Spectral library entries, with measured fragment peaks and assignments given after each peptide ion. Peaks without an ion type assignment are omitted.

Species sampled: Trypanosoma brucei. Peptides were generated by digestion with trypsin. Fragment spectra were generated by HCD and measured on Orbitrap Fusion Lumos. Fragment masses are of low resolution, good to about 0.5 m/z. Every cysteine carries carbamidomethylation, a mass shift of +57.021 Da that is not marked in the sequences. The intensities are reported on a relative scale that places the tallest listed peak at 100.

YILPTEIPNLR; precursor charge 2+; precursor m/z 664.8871
175.18 [8.3] <y1>;
249.21 [85.4] <a2>;
277.22 [47.4] <b2>;
288.26 [2.9] <y2>;
470.34 [17.5] <y8^2 or b4-17>;
482.32 [11.5] <y4-17>;
483.34 [4.7] <y4-17 isotope>;
499.37 [36.3] <y4>;
500.35 [9.5] <y4 isotope>;
560.36 [4.3] <a5>;
612.45 [27.0] <y5>;
613.46 [7.2] <y5 isotope>;
741.51 [20.7] <y6>;
742.45 [7.6] <y6 isotope>;
842.51 [30.9] <y7>;
843.55 [12.9] <y7 isotope>;
921.67 [3.8] <y8-18>;
922.62 [4.8] <y8-17>;
939.59 [100.0] <y8>;
940.56 [47.8] <y8 isotope>;
1052.73 [21.1] <y9>;
1053.71 [11.3] <y9 isotope>
Estimated confidence: 0.99

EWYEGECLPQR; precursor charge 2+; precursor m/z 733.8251
136.14 [100.0] <immonium Y>;
157.08 [36.8] <y1-18>;
159.08 [21.1] <immonium W>;
175.13 [30.2] <y1>;
285.18 [8.4] <y2-18>;
288.18 [48.8] <a2>;
298.12 [29.9] <b2-18>;
316.14 [30.4] <b2>;
383.25 [28.7] <y3-17>;
384.21 [6.6] <y3-17 isotope>;
400.25 [62.5] <y3>;
401.26 [11.4] <y3 isotope>;
461.24 [11.2] <b3-18>;
479.18 [7.4] <b3>;
513.33 [13.0] <y4>;
660.38 [6.4] <y10-18^2>;
673.39 [35.3] <y5>;
674.36 [10.4] <y5 isotope>;
802.44 [13.0] <y6>;
841.52 [15.5] <y7-18>;
842.48 [10.7] <y7-18 isotope>;
859.46 [90.1] <y7>;
860.47 [26.8] <y7 isotope>;
970.48 [14.8] <y8-18>;
988.58 [59.9] <y8>;
989.54 [25.9] <y8 isotope>;
1151.61 [66.4] <y9>;
1152.58 [34.2] <y9 isotope>
Estimated confidence: 0.99

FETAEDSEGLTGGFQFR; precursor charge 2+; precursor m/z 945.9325
175.13 [52.6] <y1>;
249.09 [50.8] <a2>;
259.11 [16.5] <b2-18>;
277.12 [66.3] <b2>;
322.25 [19.2] <y2>;
360.22 [30.3] <b3-18>;
378.17 [35.7] <b3>;
431.16 [23.8] <b4-18>;
450.28 [19.2] <y3>;
654.51 [27.9] <y5>;
711.39 [54.2] <y6>;
712.45 [23.9] <y6 isotope>;
812.49 [84.6] <y7>;
813.50 [44.8] <y7 isotope>;
937.31 [59.0] <precursor-18^2>;
982.62 [100.0] <y9>;
983.60 [44.9] <y9 isotope>;
1111.57 [24.3] <y10>;
1198.64 [73.2] <y11>;
1199.63 [42.2] <y11 isotope>;
1313.72 [55.7] <y12>;
1314.71 [51.7] <y12 isotope>;
1442.78 [39.3] <y13>;
1443.73 [40.2] <y13 isotope>;
1513.80 [21.9] <y14>;
1514.76 [23.6] <y14 isotope>;
1614.79 [22.5] <y15>;
1615.87 [15.8] <y15 isotope>
Estimated confidence: 0.99

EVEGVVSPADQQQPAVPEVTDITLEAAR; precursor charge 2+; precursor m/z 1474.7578
175.11 [4.4] <y1>;
317.17 [5.9] <y3>;
397.26 [6.5] <b4-18>;
415.28 [8.1] <b4>;
446.28 [3.6] <y4>;
486.29 [6.2] <a5>;
496.27 [5.2] <b5-18>;
514.29 [11.2] <b5>;
559.32 [4.1] <y5>;
595.26 [4.7] <b6-18>;
613.42 [3.4] <b6>;
660.46 [9.8] <y6>;
700.46 [5.4] <b7>;
755.41 [8.5] <y7-18>;
773.50 [10.9] <y7>;
774.56 [4.0] <y7 isotope>;
888.48 [3.7] <y8>;
989.57 [7.4] <y9>;
990.60 [3.1] <y9 isotope>;
1088.73 [3.5] <y10>;
1125.25 [3.5] <y21^2>;
1217.74 [3.4] <y11>;
1239.61 [3.8] <b12>;
1314.78 [100.0] <y12>;
1315.78 [64.3] <y12 isotope>;
1349.70 [4.8] <b13-18>;
1367.71 [3.7] <b13>;
1413.80 [8.8] <y13>;
1414.79 [3.1] <y13 isotope>;
1484.94 [5.2] <y14>;
1581.90 [59.3] <y15>;
1582.90 [39.5] <y15 isotope>;
1692.94 [7.2] <y16-17>;
1694.05 [4.0] <y16-17 isotope>;
1709.98 [4.2] <y16>;
1711.05 [5.5] <y16 isotope>;
1966.12 [3.2] <y18>;
1967.18 [3.2] <y18 isotope>
Estimated confidence: 0.99